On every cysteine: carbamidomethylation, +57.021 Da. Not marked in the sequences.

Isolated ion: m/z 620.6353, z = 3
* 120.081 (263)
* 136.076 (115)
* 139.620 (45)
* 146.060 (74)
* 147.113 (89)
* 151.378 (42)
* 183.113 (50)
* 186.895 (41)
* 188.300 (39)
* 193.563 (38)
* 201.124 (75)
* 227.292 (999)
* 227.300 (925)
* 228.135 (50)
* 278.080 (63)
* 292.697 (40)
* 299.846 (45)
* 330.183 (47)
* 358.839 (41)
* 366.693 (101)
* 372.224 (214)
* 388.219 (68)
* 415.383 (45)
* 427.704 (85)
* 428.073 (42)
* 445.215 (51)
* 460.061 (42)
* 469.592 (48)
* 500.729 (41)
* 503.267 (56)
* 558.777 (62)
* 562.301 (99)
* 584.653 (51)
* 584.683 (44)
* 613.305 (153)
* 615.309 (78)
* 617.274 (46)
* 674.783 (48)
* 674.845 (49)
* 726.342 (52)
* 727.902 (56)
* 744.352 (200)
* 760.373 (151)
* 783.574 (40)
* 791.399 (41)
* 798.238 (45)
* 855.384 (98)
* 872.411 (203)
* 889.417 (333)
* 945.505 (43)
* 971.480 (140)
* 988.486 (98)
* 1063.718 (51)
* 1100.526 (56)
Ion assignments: 120.081 imm F, 147.113 y1+, 372.224 y3+, 427.704 y7-H2O++, 445.215 b7++, 558.777 b9++, 613.305 b5+, 615.309 y5+, 726.342 y6-H2O+, 744.352 y6+, 760.373 b6+, 855.384 y7-NH3+, 872.411 y7+, 889.417 b7+, 971.480 y8+, 988.486 b8+, 1100.526 y9+
Peptide matches:
#1 DNRNLFEVQENEPQK: 99%
Modified residues: none
Precursor mass error: +1.7 ppm
Matched intensity: 38%
Cleavages seen: 8 of 14
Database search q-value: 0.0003
Protein match: Voltage-dependent calcium channel subunit alpha-2/delta-2 (CACNA2D2, Q9NY47)
Taxon: Homo sapiens
Precursor neutral mass: 1858.884 Da
Order not fixed by the main ion series: D1-L5, N11-E12, P13-Q14

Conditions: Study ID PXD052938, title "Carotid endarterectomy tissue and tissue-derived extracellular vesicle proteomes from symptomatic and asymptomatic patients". Sample origin: Homo sapiens. Enzyme used for proteolysis: trypsin. Instrument = Orbitrap Exploris 480; fragmentation = HCD.